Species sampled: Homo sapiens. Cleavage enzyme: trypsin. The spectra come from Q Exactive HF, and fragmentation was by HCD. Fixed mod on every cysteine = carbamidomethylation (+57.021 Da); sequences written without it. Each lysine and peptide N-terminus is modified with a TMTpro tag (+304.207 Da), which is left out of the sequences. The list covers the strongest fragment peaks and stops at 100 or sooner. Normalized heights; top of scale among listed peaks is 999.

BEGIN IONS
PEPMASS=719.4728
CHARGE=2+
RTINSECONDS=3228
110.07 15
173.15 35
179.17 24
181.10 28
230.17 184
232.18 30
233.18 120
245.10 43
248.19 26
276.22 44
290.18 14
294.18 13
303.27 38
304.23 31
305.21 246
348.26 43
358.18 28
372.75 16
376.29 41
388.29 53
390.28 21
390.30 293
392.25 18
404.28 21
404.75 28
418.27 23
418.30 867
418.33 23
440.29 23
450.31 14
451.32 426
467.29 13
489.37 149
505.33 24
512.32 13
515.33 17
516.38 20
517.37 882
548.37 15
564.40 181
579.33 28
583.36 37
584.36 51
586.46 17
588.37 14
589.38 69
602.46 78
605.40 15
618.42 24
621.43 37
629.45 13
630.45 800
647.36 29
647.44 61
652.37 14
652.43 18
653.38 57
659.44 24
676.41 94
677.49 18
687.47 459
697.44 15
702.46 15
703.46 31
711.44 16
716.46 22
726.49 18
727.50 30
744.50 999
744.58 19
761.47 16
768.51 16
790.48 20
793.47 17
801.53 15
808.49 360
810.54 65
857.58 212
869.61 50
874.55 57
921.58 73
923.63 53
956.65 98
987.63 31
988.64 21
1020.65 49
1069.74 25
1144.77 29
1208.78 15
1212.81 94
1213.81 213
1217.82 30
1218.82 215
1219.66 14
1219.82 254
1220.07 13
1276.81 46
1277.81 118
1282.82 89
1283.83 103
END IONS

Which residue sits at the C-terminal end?
Lysine, written K.

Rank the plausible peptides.
LVLPM[Oxidation]IK
Reliability: 0.99
Competing matches: none close

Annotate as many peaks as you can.
int(PM[Oxidation]): 245.10
intact tag: 305.21
int(LPM[Oxidation]): 358.18
y4-CH4SO(2+): 372.75
a1: 390.30
y4(2+): 404.75
b1: 418.30
y1: 451.32
a2: 489.37
b2: 517.37
y2: 564.40
a3: 602.46
b3: 630.45
y3-CH4SO: 647.44
parent-CH4SO(2+): 687.47
y3: 711.44
b4: 727.50
y4-CH4SO: 744.50
y4-H2O: 790.48
y4: 808.49
b5-CH4SO: 810.54
y5-CH4SO: 857.58
y5: 921.58
b6-CH4SO: 923.63
y6-CH4SO: 956.65
b6: 987.63
y6: 1020.65